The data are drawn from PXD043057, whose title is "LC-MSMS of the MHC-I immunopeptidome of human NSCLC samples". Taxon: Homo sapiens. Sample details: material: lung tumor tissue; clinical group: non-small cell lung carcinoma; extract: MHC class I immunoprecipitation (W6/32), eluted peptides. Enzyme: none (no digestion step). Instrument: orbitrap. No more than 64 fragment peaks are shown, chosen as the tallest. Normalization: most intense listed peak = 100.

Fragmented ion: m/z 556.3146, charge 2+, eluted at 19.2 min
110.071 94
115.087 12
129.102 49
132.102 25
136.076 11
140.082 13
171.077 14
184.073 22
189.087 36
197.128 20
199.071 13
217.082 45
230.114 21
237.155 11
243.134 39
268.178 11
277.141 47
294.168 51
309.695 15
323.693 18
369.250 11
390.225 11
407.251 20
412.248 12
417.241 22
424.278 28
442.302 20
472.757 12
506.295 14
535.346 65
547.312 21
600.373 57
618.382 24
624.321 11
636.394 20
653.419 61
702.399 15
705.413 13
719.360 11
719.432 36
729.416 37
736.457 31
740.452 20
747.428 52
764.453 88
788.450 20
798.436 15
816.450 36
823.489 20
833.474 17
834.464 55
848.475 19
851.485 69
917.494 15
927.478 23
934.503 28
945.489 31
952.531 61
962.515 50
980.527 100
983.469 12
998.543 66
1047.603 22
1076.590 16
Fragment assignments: b8 980.527, Imm-H 110.071, b6 764.453, b7 851.485, b4 535.346, a8 952.531, b7-NH3 834.464, b6-NH3 747.428, b2 294.168, b8-H2O 962.515, b2-NH3 277.141, internal SE 217.082, y2-H2O 243.134, internal SE-CO 189.087, a6 736.457, y1 132.102, b5-H2O 618.382, b7-H2O++ 417.241, internal TQ 230.114, precursor-H2O++ 547.312, a7 823.489, b3 407.251, b5 636.394, b7-H2O 833.474, b5-H2O++ 309.695, internal SE-H2O 199.071, b4++ 268.178, b3-NH3 390.225
Proposed sequence: HRLKTQSEL
How sure: high, 99%
Modifications: none
Molecular formula: C47H82N16O15
Mass error: +0.1 ppm
Intensity explained: 58%
Bonds covered: 7 of 8
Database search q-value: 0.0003
Source protein: HAUS augmin-like complex subunit 4 (HAUS4, Q9H6D7)
Location: 252-260
Protein's organism: Homo sapiens
Precursor neutral mass: 1110.615 Da
Residues the ladder does not order: H1-R2